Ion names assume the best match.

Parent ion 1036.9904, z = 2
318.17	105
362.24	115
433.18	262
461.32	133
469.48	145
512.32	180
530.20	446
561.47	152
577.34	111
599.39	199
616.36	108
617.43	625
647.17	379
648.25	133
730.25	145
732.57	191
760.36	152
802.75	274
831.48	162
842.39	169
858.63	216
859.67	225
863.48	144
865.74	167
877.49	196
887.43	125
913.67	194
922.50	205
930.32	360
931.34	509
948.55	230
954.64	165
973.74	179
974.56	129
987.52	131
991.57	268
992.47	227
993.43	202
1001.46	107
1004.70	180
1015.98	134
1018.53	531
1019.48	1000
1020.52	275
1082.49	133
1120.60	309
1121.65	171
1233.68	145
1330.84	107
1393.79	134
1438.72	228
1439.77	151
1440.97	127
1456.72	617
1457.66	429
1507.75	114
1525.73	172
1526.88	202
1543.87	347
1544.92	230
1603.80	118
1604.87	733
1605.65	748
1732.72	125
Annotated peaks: 318.17 is y3 | 433.18 is y4 | 469.48 is b4 | 512.32 is y5-18 | 530.20 is y5 | 599.39 is y6-18 | 617.43 is y6 | 730.25 is y7 | 831.48 is y8 | 931.34 is y16^2 | 987.52 is y17^2 | 991.57 is y9 | 1082.49 is b9 | 1120.60 is y10 | 1121.65 is y10 M+1 | 1233.68 is y11 | 1393.79 is y12 | 1438.72 is b12-18 | 1456.72 is b12 | 1457.66 is b12 M+1 | 1507.75 is y13 | 1525.73 is b13-18 | 1526.88 is b13-17 | 1543.87 is b13 | 1544.92 is b13 M+1 | 1604.87 is y14 | 1732.72 is y15
Possible identities:
  VIQQPNC(cam)LEC(cam)TISPN(deam)GNK (0.90)
  VIQQPNC(cam)LEC(cam)TISPNGN(deam)K (0.05)
The fragments leave the site open.
Calculated monoisotopic mass: 2071.9667 Da
Error: -0.2 ppm
Matched intensity: 47%
Bond coverage: 15 of 17
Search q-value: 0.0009
Protein: Spore coat protein E (HNR31_003393, A0A7V9Z9J1)
Taxon: Thermaerobacillus caldiproteolyticus
Observed mass: 2071.966 Da
Order taken from the database: G16-K18

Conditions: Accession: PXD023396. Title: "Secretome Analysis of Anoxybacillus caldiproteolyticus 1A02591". Biological source: Thermaerobacillus caldiproteolyticus. Experimental condition: strain: 1A02591; material: culture supernatant (secretome); medium: casein medium (0.3% casein, 0.2% yeast extract, artificial seawater, pH 7.5); time: 12 h growth at 55°C; extract: TCA/acetone precipitated proteins, trypsin digest; genome: JAEILW000000000. Digested with trypsin. The peptide ions were fragmented by CID; the mass spectrometer was LTQ Orbitrap Elite. Expect fragment mass errors of up to 0.5 m/z.